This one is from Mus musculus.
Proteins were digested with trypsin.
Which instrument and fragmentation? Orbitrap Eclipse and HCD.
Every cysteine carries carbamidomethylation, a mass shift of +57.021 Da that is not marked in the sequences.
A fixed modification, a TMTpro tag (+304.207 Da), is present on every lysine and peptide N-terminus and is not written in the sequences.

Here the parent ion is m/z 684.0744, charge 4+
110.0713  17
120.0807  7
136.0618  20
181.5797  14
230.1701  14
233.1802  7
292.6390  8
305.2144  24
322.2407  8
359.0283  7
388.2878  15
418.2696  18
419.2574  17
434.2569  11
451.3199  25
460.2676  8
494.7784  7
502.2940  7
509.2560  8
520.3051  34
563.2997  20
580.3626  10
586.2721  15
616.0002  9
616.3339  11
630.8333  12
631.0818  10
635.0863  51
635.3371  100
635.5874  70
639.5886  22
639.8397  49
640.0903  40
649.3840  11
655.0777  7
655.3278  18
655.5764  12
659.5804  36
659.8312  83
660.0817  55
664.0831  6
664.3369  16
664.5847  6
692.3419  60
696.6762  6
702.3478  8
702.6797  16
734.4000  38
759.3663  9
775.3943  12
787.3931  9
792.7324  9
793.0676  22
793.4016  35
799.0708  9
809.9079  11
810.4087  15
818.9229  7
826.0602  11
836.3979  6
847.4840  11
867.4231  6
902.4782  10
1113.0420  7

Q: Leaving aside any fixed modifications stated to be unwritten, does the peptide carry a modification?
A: Yes, it has phosphorylation on S11 and phosphorylation on S14.

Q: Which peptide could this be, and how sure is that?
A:
  EEEPIFTRQDS[Phospho]NRS[Phospho]EK: 98%

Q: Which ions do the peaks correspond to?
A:
precursor-H3PO4++++ isotope	659.8312
b3	692.3419
precursor-H3PO4++++ 2nd isotope	660.0817
precursor-H3PO4++++	659.5804
y1	451.3199
cleaved tag	305.2144
b2	563.2997
b11-H3PO4++ isotope	810.4087
b10++	775.3943
y3-H3PO4	649.3840
b1	434.2569
b11-H3PO4++	809.9079
b5	902.4782
y2	580.3626
y5-H3PO4++	460.2676
y5++	509.2560
imm. F	120.0807
y11-H3PO4++	867.4231

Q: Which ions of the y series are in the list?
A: y1, y2 and y5.

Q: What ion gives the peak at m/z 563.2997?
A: m/z 563.2997 represents b2, namely the first 2 residues (EE), charge 1+.